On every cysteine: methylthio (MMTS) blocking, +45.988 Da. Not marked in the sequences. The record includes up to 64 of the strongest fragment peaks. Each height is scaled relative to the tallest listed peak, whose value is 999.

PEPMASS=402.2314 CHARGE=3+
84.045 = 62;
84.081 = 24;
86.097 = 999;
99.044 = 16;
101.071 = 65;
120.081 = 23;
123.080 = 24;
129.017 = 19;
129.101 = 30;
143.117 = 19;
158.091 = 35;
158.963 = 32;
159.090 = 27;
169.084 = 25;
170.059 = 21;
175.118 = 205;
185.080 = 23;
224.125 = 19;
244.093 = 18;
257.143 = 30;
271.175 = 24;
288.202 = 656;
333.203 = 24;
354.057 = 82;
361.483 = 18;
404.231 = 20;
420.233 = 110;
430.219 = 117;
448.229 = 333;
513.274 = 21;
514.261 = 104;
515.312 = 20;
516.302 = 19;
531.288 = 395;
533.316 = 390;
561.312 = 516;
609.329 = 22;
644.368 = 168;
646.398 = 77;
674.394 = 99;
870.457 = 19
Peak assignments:
175.12,y1
288.20,y2
531.29,y4
644.37,y5
448.23,b4
561.31,b5
674.39,b6
158.09,y1-NH3
271.18,y2-NH3
513.27,y4-H2O
514.26,y4-NH3
257.14,y4-H2O(2+)
430.22,b4-H2O
333.20,a3
420.23,a4
533.32,a5
646.40,a6
244.09,QD internal
84.05,Imm-Q-NH3
86.10,Imm-L/I
101.07,Imm-Q
120.08,Imm-F
Shortlist:
1. RGFSLLQDLR - almost certain
Formula: C53H89N17O15
Calculated monoisotopic mass: 1203.6724 Da
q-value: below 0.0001
Neutral mass: 1203.672 Da
Order not shown by the fragments: R1-S4, Q7-D8

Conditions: Material from Saccharomyces cerevisiae was analysed. Experimental condition: material: whole cell lysate, affinity pulldown eluate; medium: YPD; time: mid-exponential phase. The proteins underwent trypsin digestion. What were the spectra measured on? Q Exactive.